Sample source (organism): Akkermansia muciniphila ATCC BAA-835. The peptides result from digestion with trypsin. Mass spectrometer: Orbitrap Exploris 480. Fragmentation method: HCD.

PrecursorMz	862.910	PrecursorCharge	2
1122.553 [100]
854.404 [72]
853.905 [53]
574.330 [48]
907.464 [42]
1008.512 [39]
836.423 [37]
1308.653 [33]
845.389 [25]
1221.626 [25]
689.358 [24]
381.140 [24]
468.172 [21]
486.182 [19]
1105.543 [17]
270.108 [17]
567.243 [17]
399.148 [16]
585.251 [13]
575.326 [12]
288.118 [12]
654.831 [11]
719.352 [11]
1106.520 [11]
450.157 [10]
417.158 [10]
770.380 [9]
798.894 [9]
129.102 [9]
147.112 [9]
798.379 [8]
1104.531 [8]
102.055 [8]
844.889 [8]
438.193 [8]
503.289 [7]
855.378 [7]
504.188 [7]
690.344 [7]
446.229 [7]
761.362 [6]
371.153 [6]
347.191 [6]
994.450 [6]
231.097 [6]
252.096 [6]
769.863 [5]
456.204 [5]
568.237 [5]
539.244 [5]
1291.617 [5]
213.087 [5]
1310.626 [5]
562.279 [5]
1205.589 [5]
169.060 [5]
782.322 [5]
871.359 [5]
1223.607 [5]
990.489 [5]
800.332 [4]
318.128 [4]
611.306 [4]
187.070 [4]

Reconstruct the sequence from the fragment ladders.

Precursor record: m/z 862.910 | charge 2+ | neutral mass 1723.805 Da.

For the y series, read from the C-terminus and start from water plus a proton (19.018):
y1 147.112: +128.094 = K
y3 347.191: +200.079 = tentatively A + E, or C + P, order unknown
y4 503.289: +156.098 = R
y5 574.330: +71.041 = A
y6 689.358: +115.028 = D
y7 836.423: +147.065 = F
y8 907.464: +71.041 = A
y9 1008.512: +101.048 = T
y10 1122.553: +114.041 = N
y11 1221.626: +99.073 = V
y12 1308.653: +87.027 = S
Last y -> MH+ (whole peptide): 416.16 = a gap of unknown composition

b ladder, read from the N-terminal end, beginning with a proton (1.007):
b ion 187.070: +186.063 = tentatively W, or A + D, or E + G, order unknown
b ion 288.118: +101.048 = T
b ion 417.158: +129.040 = E
b ion 504.188: +87.030 = S

From these steps alone: [186.063]TESVNTAFDAR[200.079]K.

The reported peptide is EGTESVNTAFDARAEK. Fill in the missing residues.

The gap of 186.063 is EG, calculated 186.064.
The gap of 200.079 is AE, calculated 200.080.
The whole peptide comes to 1723.801 Da, against 1723.805 measured.

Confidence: very high, 99%
Fragment annotation:
147.112 y1
347.191 y3
503.289 y4
574.330 y5
689.358 y6
836.423 y7
907.464 y8
1008.512 y9
1122.553 y10
1221.626 y11
611.306 y11 2+
1308.653 y12
654.831 y12 2+
719.352 y13 2+
769.863 y14 2+
798.379 y15 2+
187.070 b2
288.118 b3
417.158 b4
504.188 b5
129.102 y1-H2O
990.489 y9-H2O
1104.531 y10-H2O
1105.543 y10-NH3
1291.617 y12-NH3
761.362 y14-NH3 2+
169.060 b2-H2O
270.108 b3-H2O
399.148 b4-H2O
486.182 b5-H2O
585.251 b6-H2O
800.332 b8-H2O
102.055 a1
853.905 prec-H2O 2+
854.404 prec-NH3 2+
213.087 int(TE-H2O)
231.097 int(TE)
318.128 int(TES)